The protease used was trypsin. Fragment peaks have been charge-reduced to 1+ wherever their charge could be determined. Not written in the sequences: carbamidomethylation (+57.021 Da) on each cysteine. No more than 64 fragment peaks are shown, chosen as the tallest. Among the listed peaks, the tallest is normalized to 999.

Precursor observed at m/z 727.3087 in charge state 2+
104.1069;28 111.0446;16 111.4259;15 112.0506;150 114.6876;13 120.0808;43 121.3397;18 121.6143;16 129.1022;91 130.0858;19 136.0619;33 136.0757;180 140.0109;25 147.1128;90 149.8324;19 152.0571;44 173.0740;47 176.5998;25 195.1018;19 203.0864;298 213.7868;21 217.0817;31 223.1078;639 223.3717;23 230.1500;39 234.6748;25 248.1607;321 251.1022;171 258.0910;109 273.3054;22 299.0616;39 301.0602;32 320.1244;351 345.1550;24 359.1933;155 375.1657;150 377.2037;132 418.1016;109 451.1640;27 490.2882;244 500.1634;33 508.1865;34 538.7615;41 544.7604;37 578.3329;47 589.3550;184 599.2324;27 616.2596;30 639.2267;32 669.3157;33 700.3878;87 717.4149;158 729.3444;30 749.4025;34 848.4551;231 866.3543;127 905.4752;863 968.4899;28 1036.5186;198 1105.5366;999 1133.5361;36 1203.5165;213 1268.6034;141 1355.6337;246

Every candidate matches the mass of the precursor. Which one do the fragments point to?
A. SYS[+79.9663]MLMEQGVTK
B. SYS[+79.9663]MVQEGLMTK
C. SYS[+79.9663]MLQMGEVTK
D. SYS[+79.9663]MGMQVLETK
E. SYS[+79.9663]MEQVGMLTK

D, sequence SYS[+79.9663]MGMQVLETK. Matched b and y ion counts: 7 for A, 7 for B, 7 for C, 12 for D and 7 for E.

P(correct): 99%
Ion assignments:
129.10 → y1-H2O
130.09 → y1-NH3
136.08 → imm(Y)
147.11 → y1
223.11 → a2
230.15 → y2-H2O
248.16 → y2
251.10 → b2
320.12 → b3-H3PO4
359.19 → y3-H2O
377.20 → y3
418.10 → b3
451.16 → b4-H3PO4
490.29 → y4
508.19 → b5-H3PO4
589.36 → y5
639.23 → b6-H3PO4
700.39 → y6-NH3
717.41 → y6
848.46 → y7
866.35 → b8-H3PO4
905.48 → y8
1036.52 → y9
1105.54 → y10-H3PO4
1203.52 → y10
1268.60 → y11-H3PO4